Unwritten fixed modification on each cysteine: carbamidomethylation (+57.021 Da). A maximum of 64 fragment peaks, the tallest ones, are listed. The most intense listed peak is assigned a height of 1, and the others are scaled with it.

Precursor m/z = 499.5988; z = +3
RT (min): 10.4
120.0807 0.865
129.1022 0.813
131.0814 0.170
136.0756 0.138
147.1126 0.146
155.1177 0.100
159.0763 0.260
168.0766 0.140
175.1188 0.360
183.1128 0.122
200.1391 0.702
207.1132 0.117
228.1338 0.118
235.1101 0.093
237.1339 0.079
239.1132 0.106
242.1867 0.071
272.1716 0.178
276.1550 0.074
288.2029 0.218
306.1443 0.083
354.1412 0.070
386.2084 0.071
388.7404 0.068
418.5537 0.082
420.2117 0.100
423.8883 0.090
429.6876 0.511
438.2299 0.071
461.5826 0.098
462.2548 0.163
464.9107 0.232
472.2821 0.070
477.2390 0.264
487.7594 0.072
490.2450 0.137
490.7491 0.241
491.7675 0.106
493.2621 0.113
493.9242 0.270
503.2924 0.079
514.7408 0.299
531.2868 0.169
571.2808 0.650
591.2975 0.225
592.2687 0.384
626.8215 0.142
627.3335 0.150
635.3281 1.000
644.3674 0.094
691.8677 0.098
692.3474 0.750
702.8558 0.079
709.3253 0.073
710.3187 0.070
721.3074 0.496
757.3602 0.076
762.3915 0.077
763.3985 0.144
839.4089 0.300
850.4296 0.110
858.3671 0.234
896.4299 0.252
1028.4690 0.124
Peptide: NLKLGIHEDSTNR (prob. 0.99)
Mods: none; Precursor mass error: +0.2 ppm; Bond coverage: 9 of 12; Protein match: Heat shock protein HSP 90-beta (Hsp90ab1, P11499); Species: Mus musculus; Stretches of unproven order: G5-I6, S10-N12
Fragment assignments:
* 175.1188 = y1+
* 477.2390 = y4+
* 592.2687 = y5+
* 721.3074 = y6+
* 858.3671 = y7+
* 429.6876 = y7++
* 1028.4690 = y9+
* 514.7408 = y9++
* 571.2808 = y10++
* 635.3281 = y11++
* 423.8883 = y11+++
* 691.8677 = y12++
* 461.5826 = y12+++
* 228.1338 = b2+
* 388.7404 = b7++
* 626.8215 = y11-NH3++
* 200.1391 = a2+
* 493.9242 = p-NH3+++
* 242.1867 = int. LK
Probable co-eluting peptide: TGFTESVEK [z=2] - y1+ 147.1126, b2+ 159.0763, y2+ 276.1550, b3+ 306.1443, y4+ 462.2548, y5+ 591.2975, y6+ 692.3474, y7+ 839.4089, y8+ 896.4299

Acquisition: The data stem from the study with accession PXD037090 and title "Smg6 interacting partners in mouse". The sample originates from Mus musculus. Digested with trypsin. Acquisition details: instrument LTQ Orbitrap Elite, fragmentation HCD.